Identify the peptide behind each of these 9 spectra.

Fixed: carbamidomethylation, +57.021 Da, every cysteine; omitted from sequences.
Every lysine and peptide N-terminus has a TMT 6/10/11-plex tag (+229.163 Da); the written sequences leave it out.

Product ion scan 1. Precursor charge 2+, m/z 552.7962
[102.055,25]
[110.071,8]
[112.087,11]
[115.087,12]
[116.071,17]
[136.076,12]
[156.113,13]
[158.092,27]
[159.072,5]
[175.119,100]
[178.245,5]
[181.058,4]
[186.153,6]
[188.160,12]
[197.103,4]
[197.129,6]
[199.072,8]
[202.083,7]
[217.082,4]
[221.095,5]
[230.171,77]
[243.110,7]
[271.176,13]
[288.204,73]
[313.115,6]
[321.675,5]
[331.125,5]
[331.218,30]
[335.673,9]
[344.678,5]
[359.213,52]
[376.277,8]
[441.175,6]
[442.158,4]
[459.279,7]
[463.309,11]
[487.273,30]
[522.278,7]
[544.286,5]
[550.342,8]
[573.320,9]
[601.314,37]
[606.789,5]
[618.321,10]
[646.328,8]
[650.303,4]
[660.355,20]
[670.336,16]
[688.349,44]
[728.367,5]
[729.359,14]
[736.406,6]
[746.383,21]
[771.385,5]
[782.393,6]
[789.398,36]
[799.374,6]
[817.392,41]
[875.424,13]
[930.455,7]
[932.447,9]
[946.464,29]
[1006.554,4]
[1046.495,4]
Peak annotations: y1 175.119 | intact tag 230.171 | y2 288.204 | b1 359.213 | b4 688.349 | b5 817.392 | b3 601.314 | a5 789.398 | a1 331.218 | b2 487.273 | y1-NH3 158.092 | imm(E) 102.055 | y6 746.383 | a4 660.355 | b4-H2O 670.336 | y6-NH3 729.359 | y2-NH3 271.176 | imm(R-NH3) 112.087 | y5 618.321 | a3 573.320 | internal SE-H2O 199.072 | a2 459.279 | internal QN 243.110 | internal NS 202.083 | b5-H2O 799.374 | internal NSE-H2O 313.115 | p-NH3++ 544.286 | internal NSE 331.125 | y6-H2O 728.367 | internal SE 217.082
Match: EQNSELR - high
Mass error: +0.4 ppm
Source protein: Periplakin (PPL, O60437)

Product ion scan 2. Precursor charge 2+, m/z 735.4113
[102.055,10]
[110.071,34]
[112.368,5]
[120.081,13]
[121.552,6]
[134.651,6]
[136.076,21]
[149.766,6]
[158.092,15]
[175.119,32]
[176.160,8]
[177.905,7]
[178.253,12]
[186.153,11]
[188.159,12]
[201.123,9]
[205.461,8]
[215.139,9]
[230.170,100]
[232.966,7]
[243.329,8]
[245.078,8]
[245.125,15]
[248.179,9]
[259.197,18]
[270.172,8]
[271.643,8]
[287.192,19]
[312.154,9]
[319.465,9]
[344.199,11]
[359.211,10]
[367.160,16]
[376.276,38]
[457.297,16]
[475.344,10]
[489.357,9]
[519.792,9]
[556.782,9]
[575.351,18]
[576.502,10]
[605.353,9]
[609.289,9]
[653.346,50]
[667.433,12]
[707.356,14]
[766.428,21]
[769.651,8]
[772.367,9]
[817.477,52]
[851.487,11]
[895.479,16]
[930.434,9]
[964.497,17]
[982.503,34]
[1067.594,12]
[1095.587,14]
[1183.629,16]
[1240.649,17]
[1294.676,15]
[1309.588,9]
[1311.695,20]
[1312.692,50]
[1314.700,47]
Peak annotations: intact tag 230.170 | y7 817.477 | b5 653.346 | b8 982.503 | y1 175.119 | b6 766.428 | b1 287.192 | y5 575.351 | a1 259.197 | b8-H2O 964.497 | y11 1183.629 | b7 895.479 | internal PGPD 367.160 | y2-NH3 245.125 | y1-NH3 158.092 | b9 1095.587 | a9 1067.594 | imm(E) 102.055 | internal PGPDLE 609.289
Match: GPGPDLESLISR - high
Mass error: -0.5 ppm
Source protein: GDP-D-glucose phosphorylase 1 (GDPGP1, Q6ZNW5)

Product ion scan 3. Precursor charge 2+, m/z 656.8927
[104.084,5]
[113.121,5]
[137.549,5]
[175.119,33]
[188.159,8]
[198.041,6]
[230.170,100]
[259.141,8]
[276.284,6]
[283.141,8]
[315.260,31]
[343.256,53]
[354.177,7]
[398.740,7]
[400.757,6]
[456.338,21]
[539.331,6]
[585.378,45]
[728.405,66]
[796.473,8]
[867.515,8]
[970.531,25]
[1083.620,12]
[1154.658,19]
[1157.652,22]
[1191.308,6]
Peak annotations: intact tag 230.170 | y7 728.405 | b1 343.256 | b3 585.378 | y1 175.119 | a1 315.260 | y9 970.531 | b2 456.338 | b5 796.473 | internal PNA 283.141 | y2-NH3 259.141 | b6 867.515 | internal PNAA 354.177
Match: LIEPNAAVTR - high
Mass error: -0.4 ppm
Source protein: 4-hydroxy-2-oxoglutarate aldolase, mitochondrial (HOGA1, Q86XE5)

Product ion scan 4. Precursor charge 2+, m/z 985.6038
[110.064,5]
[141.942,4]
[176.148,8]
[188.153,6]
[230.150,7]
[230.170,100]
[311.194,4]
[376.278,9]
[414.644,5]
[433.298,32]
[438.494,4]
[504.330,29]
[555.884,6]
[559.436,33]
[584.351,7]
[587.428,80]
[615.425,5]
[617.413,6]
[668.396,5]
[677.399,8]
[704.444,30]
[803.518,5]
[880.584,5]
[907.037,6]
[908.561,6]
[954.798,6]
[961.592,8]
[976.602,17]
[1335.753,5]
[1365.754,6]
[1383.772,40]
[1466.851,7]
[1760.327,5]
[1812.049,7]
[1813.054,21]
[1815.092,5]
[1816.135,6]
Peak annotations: intact tag 230.170 | b1 587.428 | y12 1383.772 | a1 559.436 | y2 433.298 | y5 704.444 | y3 504.330 | p-H2O++ 976.602 | y1 376.278 | y8 961.592 | b9++ 677.399 | b10 1466.851 | b7++ 584.351 | y4 617.413 | b4 908.561 | y12-H2O 1365.754 | b9-H2O 1335.753 | b9-H2O++ 668.396 | y6 803.518
Match: KPSHTSAVSIAGK - high
Mass error: +0.1 ppm
Source protein: Echinoderm microtubule-associated protein-like 4 (EML4, Q9HC35)

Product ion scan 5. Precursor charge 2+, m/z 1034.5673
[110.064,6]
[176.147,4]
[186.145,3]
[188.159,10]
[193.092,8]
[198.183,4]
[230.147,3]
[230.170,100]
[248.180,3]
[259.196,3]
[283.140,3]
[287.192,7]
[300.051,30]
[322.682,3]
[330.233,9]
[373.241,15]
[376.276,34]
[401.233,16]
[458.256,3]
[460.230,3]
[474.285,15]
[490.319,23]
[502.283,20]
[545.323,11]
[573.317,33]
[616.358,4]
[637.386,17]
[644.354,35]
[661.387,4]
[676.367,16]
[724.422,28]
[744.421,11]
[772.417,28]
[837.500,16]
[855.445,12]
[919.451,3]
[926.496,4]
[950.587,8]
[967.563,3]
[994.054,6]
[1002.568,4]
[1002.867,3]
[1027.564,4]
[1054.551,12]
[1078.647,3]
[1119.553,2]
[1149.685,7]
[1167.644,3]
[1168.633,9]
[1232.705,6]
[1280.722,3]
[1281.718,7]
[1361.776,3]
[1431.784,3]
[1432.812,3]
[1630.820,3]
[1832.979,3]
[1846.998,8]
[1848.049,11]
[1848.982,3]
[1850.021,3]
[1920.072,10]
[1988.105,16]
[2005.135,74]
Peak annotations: intact tag 230.170 | b5 644.354 | y1 376.276 | b4 573.317 | y4 724.422 | b6 772.417 | y2 490.319 | b3 502.283 | y3 637.386 | b2 401.233 | y5 837.500 | a3 474.285 | a2 373.241 | b9-CH4SO 1054.551 | a4 545.323 | a6 744.421 | y6 950.587 | b1 287.192 | y8 1149.685 | a5 616.358 | b8-CH4SO 926.496 | p-CH4SO++ 1002.568 | b7 919.451 | a1 259.196 | b11-CH4SO 1280.722 | y7 1078.647
Match: GNTAAQM(+15.99)AQILSFNK - high
Mass error: +0.6 ppm
Source protein: Serpin B6 (SERPINB6, P35237)

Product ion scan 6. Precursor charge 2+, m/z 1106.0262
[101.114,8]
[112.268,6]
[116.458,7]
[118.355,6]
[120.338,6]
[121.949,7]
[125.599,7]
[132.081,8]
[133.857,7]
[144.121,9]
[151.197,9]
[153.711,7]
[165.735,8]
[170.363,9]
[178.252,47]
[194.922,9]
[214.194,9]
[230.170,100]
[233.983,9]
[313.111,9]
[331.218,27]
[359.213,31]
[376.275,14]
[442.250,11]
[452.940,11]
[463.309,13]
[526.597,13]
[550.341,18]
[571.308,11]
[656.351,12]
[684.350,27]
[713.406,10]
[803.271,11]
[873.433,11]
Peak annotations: intact tag 230.170 | b1 359.213 | b4-CH4SO 684.350 | a1 331.218 | y3 550.341 | y1 376.275 | y2 463.309 | b2-CH4SO 442.250 | y5 873.433 | y4 713.406
Match: EM(+15.99)QNLSFQDCYSSK - fairly high
Mass error: -0.5 ppm
Source protein: Enoyl-CoA hydratase, mitochondrial (ECHS1, P30084)

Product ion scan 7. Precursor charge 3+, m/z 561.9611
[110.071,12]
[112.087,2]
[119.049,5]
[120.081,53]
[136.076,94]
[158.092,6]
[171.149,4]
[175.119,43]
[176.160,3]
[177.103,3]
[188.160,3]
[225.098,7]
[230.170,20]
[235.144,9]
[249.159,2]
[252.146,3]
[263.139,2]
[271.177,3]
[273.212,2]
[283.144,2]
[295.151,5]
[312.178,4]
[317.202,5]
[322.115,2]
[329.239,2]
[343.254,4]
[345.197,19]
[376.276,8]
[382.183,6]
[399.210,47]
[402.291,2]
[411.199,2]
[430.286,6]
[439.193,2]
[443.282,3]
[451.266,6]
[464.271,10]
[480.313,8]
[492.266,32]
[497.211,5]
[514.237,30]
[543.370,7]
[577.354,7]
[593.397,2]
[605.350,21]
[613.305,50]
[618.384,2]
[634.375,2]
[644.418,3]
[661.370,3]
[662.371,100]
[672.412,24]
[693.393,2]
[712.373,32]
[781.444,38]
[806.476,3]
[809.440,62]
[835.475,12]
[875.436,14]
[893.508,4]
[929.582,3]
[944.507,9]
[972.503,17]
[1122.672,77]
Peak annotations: b4 662.371 | imm(Y) 136.076 | b5 809.440 | imm(F) 120.081 | y5 613.305 | y3 399.210 | y1 175.119 | a5 781.444 | y6 712.373 | b2 492.266 | y4 514.237 | b3 605.350 | intact tag 230.170 | b1 345.197 | b6 972.503 | y7 875.436 | imm(H) 110.071 | a2 464.271 | a6 944.507 | internal YV-CO 235.144 | a3 577.354 | internal SH 225.098 | y1-NH3 158.092 | y3-NH3 382.183 | y2-NH3 295.151 | y4-NH3 497.211 | a1 317.202 | y2 312.178 | a4 634.375 | internal YV 263.139 | imm(R-NH3) 112.087 | internal VDSH 439.193
Match: DFLGFYVVDSHR - high
Mass error: -0.3 ppm
Source protein: Inter-alpha-trypsin inhibitor heavy chain H3 (ITIH3, Q06033)

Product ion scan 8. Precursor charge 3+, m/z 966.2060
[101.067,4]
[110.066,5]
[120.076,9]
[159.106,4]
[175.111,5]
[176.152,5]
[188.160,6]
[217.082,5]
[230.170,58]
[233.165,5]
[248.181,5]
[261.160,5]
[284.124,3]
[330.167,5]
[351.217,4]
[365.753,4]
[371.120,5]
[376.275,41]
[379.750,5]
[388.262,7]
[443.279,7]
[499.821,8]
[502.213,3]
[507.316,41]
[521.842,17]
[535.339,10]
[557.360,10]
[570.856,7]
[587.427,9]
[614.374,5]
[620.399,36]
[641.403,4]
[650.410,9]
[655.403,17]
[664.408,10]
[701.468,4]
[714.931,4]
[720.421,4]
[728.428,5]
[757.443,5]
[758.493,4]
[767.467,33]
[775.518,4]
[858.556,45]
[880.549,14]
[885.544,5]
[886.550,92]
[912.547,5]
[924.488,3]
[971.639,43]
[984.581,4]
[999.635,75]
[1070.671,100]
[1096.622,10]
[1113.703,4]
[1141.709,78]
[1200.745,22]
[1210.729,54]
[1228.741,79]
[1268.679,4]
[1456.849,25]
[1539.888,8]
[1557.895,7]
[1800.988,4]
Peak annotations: b6 1070.671 | b4 886.550 | b8 1228.741 | b7 1141.709 | b5 999.635 | intact tag 230.170 | b8-H2O 1210.729 | a4 858.556 | a5 971.639 | y2 507.316 | y1 376.275 | y3 620.399 | y4 767.467 | b10 1456.849 | a8 1200.745 | b9-H2O++ 655.403 | y5 880.549 | b9++ 664.408 | y7 1096.622 | b1 587.427 | b11-H2O 1539.888 | b11 1557.895 | internal VET 330.167 | internal SE 217.082 | b3++ 379.750 | internal LF-CO 233.165 | internal LF 261.160 | b2 701.468 | y9 1268.679 | b10-NH3++ 720.421 | b3 758.493 | b14 1800.988
Match: KNGQLAASVETAGDSELFLMK - high
Mass error: -0.8 ppm
Source protein: Fascin (FSCN1, Q16658)

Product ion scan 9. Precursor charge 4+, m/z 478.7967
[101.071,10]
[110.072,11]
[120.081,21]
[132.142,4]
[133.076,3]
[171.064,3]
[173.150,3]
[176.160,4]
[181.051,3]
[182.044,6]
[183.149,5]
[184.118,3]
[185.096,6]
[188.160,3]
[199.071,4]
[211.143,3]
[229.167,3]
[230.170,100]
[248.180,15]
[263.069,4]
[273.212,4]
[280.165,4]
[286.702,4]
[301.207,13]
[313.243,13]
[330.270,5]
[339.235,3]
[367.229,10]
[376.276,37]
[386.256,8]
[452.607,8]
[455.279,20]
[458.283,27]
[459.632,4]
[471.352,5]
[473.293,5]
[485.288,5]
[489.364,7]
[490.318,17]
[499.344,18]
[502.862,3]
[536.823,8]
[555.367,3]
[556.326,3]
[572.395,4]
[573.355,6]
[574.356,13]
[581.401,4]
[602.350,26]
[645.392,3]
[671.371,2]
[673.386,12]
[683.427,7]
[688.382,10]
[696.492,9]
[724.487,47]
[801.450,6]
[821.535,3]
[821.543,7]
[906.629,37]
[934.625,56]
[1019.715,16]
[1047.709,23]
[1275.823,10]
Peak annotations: intact tag 230.170 | b4 934.625 | b2 724.487 | a4 906.629 | y1 376.276 | b5 1047.709 | y2 490.318 | a5 1019.715 | imm(H) 110.072 | y4-CH4SO 688.382 | b1 367.229 | b7 1275.823 | a2 696.492 | b3 821.543 | y3-CH4SO 573.355 | y2-NH3 473.293 | b1++ 184.118 | a1 339.235
Match: HKPLLIDM(+15.99)NK - high
Mass error: -0.4 ppm
Source protein: Plectin (PLEC, Q15149)

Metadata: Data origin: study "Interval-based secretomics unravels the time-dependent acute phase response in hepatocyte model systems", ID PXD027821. The origin of the sample is Homo sapiens. Digestion: trypsin. MS/MS acquired on Q Exactive.